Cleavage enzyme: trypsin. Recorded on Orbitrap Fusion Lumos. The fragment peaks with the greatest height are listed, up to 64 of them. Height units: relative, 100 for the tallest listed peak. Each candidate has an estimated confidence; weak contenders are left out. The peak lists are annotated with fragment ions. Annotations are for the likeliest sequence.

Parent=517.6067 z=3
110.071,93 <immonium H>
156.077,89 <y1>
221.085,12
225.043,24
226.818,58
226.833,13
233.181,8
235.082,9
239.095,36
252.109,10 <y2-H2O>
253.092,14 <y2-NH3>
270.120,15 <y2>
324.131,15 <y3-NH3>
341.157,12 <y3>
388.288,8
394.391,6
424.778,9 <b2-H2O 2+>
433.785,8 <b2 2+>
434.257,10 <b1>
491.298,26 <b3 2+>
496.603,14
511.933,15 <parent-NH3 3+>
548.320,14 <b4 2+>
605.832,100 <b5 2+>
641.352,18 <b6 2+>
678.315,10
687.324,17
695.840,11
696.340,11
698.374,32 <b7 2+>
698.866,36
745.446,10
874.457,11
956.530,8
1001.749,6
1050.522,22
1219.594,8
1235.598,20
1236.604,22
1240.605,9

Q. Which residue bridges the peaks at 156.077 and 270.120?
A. The distance between the peaks is 114.043, which fits the residue mass of asparagine (N), 114.043.

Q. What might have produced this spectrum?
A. (tmtpro)-EK(tmtpro)DNDANH
Probability correct: 99%
Could also be: n/a

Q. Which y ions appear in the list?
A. y1, y2 and y3.

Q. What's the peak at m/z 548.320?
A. Identity of m/z 548.320: b4 2+ - the first 4 residues (EKDN), charge 2+.